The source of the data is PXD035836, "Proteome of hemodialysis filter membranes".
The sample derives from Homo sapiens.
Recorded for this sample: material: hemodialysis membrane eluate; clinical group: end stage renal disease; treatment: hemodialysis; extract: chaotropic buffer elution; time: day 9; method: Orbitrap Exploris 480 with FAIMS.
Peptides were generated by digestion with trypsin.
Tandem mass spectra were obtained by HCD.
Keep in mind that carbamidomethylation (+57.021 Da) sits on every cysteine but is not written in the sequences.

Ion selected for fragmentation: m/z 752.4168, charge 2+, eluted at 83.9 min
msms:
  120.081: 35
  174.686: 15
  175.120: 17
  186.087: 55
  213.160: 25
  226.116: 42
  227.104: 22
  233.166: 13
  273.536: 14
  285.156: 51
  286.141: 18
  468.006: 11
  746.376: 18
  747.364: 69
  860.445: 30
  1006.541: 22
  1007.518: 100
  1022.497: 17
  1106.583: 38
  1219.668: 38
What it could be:
1. GQVLVFLGQ(deam)SEGLR (good, 90%)
Modified residues: deamidation on Q9 | Chemical formula: C67H110N18O21 | Calculated monoisotopic mass: 1502.8093 Da | Cleavages seen: 7 of 13 | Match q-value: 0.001 | Source protein: Integrin alpha-IIb (ITGA2B, P08514) | Position in protein: 418-431 | Protein's organism: Homo sapiens | Neutral mass: 1502.819 Da | Residues the ladder does not order: G1-Q2, G8-L13
Marked peaks:
  175.120 y1
  747.364 y7
  860.445 y8
  1007.518 y9
  1106.583 y10
  1219.668 y11
  186.087 b2
  285.156 b3
  213.160 int. VL
  120.081 imm(F)